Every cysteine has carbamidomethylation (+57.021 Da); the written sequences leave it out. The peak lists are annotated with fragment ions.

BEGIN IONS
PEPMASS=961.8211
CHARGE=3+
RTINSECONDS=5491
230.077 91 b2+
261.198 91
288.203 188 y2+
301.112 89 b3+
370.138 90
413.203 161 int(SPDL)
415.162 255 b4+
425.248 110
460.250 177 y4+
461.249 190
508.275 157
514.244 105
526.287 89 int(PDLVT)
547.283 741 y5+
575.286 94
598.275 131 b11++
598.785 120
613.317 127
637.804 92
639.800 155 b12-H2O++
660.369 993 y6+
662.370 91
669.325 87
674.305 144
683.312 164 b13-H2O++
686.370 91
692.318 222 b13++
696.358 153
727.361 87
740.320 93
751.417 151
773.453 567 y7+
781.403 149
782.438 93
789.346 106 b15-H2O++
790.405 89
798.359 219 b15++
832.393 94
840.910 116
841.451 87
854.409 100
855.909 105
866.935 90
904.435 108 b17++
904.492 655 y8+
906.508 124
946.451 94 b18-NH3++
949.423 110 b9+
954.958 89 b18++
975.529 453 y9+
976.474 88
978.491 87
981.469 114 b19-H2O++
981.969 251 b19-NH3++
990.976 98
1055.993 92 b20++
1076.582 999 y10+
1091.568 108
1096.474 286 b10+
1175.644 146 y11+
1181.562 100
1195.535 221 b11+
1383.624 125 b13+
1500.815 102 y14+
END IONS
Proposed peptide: NDANPQTHAFVTSPDLVTAMILSGDLR (0.99)
Elemental formula: C124H199N35O42S; Monoisotopic mass: 2882.4233 Da; Mass error: +6.3 ppm; Intensity explained: 69%; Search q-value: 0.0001; Order not shown by the fragments: N1-D2, P5-A9, T12-S13, P14-D15, G24-D25, L26-R27

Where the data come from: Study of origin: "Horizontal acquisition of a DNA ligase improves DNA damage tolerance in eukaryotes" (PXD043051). The sample material stems from Adineta vaga. The proteins were cleaved with trypsin. Instrument for these spectra: timsTOF Pro.